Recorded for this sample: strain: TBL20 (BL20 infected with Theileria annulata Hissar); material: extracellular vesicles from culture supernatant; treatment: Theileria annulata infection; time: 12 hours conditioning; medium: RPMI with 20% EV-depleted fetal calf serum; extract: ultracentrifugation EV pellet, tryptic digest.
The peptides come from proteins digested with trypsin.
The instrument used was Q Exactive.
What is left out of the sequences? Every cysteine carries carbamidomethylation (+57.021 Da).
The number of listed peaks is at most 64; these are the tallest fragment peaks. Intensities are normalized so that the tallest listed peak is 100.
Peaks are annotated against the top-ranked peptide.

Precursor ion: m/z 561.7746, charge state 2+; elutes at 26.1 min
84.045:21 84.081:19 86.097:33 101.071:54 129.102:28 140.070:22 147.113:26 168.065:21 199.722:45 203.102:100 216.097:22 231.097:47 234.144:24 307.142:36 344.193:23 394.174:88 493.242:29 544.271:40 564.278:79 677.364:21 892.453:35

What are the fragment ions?
y(1)	147.113
y(2)	307.142
y(3)	394.174
y(4)	493.242
y(5)	564.278
y(6)	677.364
y(8)	892.453
b(2)	231.097
y(1)-18	129.102
a(2)	203.102
internal NT	216.097
imm(E-18)	84.045
imm(K-17)	84.081
imm(L/I)	86.097

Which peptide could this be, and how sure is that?
TENTIAVSCK
Posterior probability: 99%
Also possible: none in contention

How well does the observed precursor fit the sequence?
The calculated m/z is 561.7766, so the error is -3.6 ppm.

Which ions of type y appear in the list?
y1, y2, y3, y4, y5, y6 and y8.